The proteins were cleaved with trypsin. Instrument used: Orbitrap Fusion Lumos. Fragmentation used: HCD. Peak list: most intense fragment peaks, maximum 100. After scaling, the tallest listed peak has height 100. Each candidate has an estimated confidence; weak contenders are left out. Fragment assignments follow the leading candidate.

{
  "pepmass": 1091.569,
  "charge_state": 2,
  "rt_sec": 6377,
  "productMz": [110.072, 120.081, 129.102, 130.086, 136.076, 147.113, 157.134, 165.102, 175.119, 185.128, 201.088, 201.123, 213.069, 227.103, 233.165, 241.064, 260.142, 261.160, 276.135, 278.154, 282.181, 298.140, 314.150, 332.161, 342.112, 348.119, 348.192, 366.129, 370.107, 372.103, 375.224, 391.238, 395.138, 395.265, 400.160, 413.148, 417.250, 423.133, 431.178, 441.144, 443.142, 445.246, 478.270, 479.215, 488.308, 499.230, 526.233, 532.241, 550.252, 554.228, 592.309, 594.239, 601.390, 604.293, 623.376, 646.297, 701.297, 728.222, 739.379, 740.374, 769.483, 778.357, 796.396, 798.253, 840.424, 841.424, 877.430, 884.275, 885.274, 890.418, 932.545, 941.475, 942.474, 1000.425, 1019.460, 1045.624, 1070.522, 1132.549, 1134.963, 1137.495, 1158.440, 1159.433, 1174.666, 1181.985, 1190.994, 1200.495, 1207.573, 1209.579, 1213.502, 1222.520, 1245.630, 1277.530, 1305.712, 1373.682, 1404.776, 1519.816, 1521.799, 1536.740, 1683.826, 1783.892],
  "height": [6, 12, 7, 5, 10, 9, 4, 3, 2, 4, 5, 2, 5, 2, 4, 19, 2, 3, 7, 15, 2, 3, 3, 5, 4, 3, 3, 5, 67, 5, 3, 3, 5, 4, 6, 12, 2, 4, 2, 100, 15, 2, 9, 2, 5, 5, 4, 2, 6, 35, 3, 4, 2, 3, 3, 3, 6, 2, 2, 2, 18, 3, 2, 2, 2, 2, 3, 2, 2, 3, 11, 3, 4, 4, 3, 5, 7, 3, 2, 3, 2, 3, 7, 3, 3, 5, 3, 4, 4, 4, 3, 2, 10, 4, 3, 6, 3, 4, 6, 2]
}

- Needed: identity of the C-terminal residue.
  Lysine, written K.

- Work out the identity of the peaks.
  m/z 147.113: y1
m/z 375.224: y3
m/z 488.308: y4
m/z 601.390: y5
m/z 769.483: y7
m/z 932.545: y8
m/z 1045.624: y9
m/z 1174.666: y10
m/z 1305.712: y11
m/z 1404.776: y12
m/z 1519.816: y13
m/z 185.128: b2
m/z 348.192: b3
m/z 550.252: b5
m/z 778.357: b7
m/z 877.430: b8
m/z 129.102: y1-18
m/z 130.086: y1-17
m/z 532.241: b5-18
m/z 157.134: a2
m/z 136.076: Y immonium

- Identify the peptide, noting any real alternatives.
  ALYSDIDVMELYPALLVEK
Match probability: 0.99
Other contenders: -